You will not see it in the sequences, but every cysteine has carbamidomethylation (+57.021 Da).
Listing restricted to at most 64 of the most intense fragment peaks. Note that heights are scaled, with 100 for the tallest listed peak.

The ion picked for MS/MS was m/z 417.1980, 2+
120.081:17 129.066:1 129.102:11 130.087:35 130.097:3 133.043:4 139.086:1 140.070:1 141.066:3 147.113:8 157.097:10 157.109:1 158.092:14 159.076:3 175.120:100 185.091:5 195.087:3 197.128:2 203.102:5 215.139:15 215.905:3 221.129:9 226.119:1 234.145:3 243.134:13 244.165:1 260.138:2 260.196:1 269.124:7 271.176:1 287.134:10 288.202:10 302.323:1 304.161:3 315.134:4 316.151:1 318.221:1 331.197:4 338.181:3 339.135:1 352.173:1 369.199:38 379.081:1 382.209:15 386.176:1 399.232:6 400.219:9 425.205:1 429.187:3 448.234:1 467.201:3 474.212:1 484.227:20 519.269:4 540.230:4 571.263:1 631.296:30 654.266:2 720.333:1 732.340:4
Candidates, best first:
- TTFDGHR, confident
Modifications: none
Mass error: -1.6 ppm
Explained intensity: 52%
Cleavages seen: 5 of 6
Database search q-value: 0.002
From protein: Mucin-2 (Fcgbpl1, E9PVG8)
Residues: 65-71
Species: Mus musculus
Precursor neutral mass: 832.381 Da
Order not shown by the fragments: G5-H6
Identified fragments:
ion	m/z
Imm-F	120.081
y1-H2O	157.109
y1-NH3	158.092
y1	175.120
b2-H2O	185.091
int(GH)	195.087
b2	203.102
y5^2	316.151
y3-NH3	352.173
y3	369.199
y4-NH3	467.201
y4	484.227
y5	631.296
y6	732.340

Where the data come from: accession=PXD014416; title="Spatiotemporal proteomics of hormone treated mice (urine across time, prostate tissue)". Sample origin: Mus musculus. A mouse model of hormone-induced urinary dysfunction (bladder outlet obstruction) was studied by label-free proteomics. Urine was collected from the same mice before and after 2, 4 and 8 weeks of hormone pellet treatment, and prostate tissue from treated and untreated mice was collected after 8 weeks. Experimental condition: material: prostate; treatment: untreated; time: 8 weeks. Digestion of the proteins employed trypsin. Acquisition: HCD on Q Exactive.